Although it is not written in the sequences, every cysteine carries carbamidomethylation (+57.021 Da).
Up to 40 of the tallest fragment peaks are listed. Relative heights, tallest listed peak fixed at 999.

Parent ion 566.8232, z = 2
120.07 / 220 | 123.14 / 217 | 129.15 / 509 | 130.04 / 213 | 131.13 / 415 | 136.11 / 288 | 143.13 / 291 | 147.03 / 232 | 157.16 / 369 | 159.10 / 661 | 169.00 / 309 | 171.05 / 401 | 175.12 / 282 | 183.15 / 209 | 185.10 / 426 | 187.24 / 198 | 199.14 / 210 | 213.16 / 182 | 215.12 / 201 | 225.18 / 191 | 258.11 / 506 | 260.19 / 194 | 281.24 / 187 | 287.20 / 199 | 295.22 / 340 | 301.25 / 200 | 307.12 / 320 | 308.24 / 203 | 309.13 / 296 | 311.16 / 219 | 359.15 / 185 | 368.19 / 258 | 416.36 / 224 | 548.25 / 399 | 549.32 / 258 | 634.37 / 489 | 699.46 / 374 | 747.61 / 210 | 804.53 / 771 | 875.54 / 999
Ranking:
- SAVAGISMGLVK - 99%
Modifications: none | Protein: Polyribonucleotide nucleotidyltransferase (pnp, P57454)
Marked peaks:
y9	875.54
y8	804.53
b2	159.10
y1-H2O	129.15
b3	258.11
y6	634.37
a2	131.13
b5-H2O	368.19
y1	147.03
y4	416.36
b4-H2O	311.16
a4	301.25
y3	359.15

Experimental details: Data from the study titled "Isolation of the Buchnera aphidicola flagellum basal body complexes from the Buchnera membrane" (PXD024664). organism=Buchnera aphidicola str. APS (Acyrthosiphon pisum). The sample: strain: APS (symbiont of Acyrthosiphon pisum); material: Buchnera cells isolated from pea aphids; host: Acyrthosiphon pisum line LSR1, 4th instar. Protease used: trypsin. Spectra were acquired on Orbitrap Fusion. Low-resolution MS/MS; allow 0.5 m/z on fragment masses.